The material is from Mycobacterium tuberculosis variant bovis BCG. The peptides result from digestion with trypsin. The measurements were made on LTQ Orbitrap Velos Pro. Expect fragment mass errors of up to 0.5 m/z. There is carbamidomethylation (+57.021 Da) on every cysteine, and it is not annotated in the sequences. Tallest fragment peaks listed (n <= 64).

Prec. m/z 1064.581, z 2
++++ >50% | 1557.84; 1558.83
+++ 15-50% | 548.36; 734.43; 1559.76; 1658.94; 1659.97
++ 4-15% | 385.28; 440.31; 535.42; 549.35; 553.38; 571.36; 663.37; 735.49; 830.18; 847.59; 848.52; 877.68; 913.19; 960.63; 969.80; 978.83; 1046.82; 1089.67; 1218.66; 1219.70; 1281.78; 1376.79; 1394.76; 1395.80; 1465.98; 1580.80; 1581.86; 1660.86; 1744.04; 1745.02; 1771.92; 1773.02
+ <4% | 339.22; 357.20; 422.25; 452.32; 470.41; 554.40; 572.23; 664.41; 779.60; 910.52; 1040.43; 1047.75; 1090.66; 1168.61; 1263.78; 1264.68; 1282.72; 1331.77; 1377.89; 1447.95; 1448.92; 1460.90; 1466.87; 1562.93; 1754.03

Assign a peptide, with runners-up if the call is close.
TALALTPEIEELLADYPLR
Assignment confidence: 0.99
Close rivals: n/a

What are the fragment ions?
385.28 -> y3, 548.36 -> y4, 663.37 -> y5, 734.43 -> y6, 847.59 -> y7, 960.63 -> y8, 1089.67 -> y9, 1218.66 -> y10, 1331.77 -> y11, 1460.90 -> y12, 1557.84 -> y13, 1658.94 -> y14, 830.18 -> y14(2+), 1771.92 -> y15, 357.20 -> b4, 470.41 -> b5, 571.36 -> b6, 910.52 -> b9, 1168.61 -> b11, 1281.78 -> b12, 1394.76 -> b13, 1465.98 -> b14, 1580.80 -> b15, 1744.04 -> b16, 1754.03 -> y15-18, 339.22 -> b4-18, 452.32 -> b5-18, 553.38 -> b6-18, 1263.78 -> b12-18, 1376.79 -> b13-18, 1447.95 -> b14-18, 1562.93 -> b15-18, 549.35 -> y4 iso1, 572.23 -> b6 iso1, 664.41 -> y5 iso1, 735.49 -> y6 iso1, 848.52 -> y7 iso1, 1090.66 -> y9 iso1, 1219.70 -> y10 iso1, 1264.68 -> b12-18 iso1, 1282.72 -> b12 iso1, 1377.89 -> b13-18 iso1, 1395.80 -> b13 iso1, 1466.87 -> b14 iso1, 1558.83 -> y13 iso1, 1581.86 -> b15 iso1, 1659.97 -> y14 iso1, 1745.02 -> b16 iso1, 1773.02 -> y15 iso1

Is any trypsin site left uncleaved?
There are none.

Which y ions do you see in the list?
y3, y4, y5, y6, y7, y8, y9, y10, y11, y12, y13, y14 and y15.

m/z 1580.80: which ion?
m/z 1580.80 represents b15, namely the first 15 residues (TALALTPEIEELLAD), charge 1+.

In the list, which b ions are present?
b4, b5, b6, b9, b11, b12, b13, b14, b15 and b16.